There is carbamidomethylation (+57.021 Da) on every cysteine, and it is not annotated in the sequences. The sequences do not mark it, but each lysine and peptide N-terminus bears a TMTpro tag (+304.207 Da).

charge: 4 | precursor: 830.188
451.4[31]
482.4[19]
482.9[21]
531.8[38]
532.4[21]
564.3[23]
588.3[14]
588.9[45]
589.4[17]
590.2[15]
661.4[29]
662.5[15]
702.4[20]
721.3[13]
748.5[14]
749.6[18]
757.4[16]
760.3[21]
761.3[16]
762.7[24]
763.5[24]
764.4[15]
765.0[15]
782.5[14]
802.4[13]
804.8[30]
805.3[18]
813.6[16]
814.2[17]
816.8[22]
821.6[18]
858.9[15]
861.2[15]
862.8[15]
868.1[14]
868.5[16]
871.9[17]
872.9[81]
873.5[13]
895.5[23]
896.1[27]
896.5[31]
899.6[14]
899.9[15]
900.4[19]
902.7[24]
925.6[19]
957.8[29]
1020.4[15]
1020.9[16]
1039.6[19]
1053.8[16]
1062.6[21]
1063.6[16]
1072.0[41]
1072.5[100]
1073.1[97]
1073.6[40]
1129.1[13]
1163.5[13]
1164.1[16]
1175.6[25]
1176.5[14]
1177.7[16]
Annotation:
y7	760.3
y8 +L	873.5
y17++	902.7
y20++ +PLE	1072.5
b8	1062.6
b8++	531.8
b9 +I	1175.6
b14++	896.1
b5-H2O	757.4
b8 13C	1063.6
b9 13C	1176.5
First choice: SNLVGMGVIPLEYLPGENADALGLTGQER - 0.90
Mods: only the fixed ones | Molecular formula: C139[13C]7H238N36[15N]2O47S | Calculated mass: 3316.7298 Da | Bonds covered: 6 of 28 | Protein match: Cytoplasmic aconitate hydratase (ACO1, P21399) | Residues: 806-834 | Species: Homo sapiens | Measured neutral mass: 3316.723 Da

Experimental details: Taxon: Homo sapiens. Sample details: material: cultured cells; mixed conditions: mesothelioma patient-derived cell lines 7T, 8T, 13T and healthy primary control cells. Digested with trypsin. Fragmentation was carried out by CID, with Orbitrap Fusion Lumos as the instrument. Expect fragment mass errors of up to 0.5 m/z.